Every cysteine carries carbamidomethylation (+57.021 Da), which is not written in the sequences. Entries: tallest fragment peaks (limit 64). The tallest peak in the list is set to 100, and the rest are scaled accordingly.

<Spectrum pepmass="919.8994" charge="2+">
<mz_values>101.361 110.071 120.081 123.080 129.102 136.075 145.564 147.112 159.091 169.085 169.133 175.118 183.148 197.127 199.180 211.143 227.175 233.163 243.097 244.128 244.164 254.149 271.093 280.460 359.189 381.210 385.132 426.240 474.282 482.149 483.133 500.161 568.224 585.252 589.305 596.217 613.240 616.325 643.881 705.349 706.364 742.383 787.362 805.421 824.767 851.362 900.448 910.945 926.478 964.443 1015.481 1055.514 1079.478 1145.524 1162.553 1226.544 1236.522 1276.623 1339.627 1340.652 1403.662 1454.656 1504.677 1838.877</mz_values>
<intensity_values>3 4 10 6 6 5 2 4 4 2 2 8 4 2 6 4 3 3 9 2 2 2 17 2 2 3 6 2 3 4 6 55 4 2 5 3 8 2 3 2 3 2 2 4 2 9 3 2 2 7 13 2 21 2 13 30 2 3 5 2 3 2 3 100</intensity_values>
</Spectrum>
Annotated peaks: [(175.118, "y1"), (474.282, "y3"), (589.305, "y4"), (851.362, "y6"), (964.443, "y7"), (1079.478, "y8"), (1226.544, "y9"), (1339.627, "y10"), (1454.656, "y11"), (271.093, "b2"), (385.132, "b3"), (500.161, "b4"), (613.240, "b5"), (900.448, "y7-CH4SO"), (1015.481, "y8-CH4SO"), (1162.553, "y9-CH4SO"), (482.149, "b4-H2O"), (483.133, "b4-NH3"), (596.217, "b5-NH3"), (243.097, "a2"), (585.252, "a5"), (120.081, "immonium F"), (159.091, "immonium W")]
Candidate: (+26)-DENDLFDIM(ox)DDWLR [0.80]; or anything else [0.20]
Neutral mass: 1837.784 Da

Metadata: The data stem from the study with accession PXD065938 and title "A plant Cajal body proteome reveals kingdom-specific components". The material is from Nicotiana benthamiana. Sample conditions: material: leaf nuclear fractions and isolated Cajal bodies; extract: fluorescence-activated sorted nuclei and particles, crosslink reversed; method: label-free, Orbitrap Exploris 480, top20 HCD; pooled peak list. Protein cleavage by trypsin. The software merged each recognised isotope cluster into one peak at charge 1.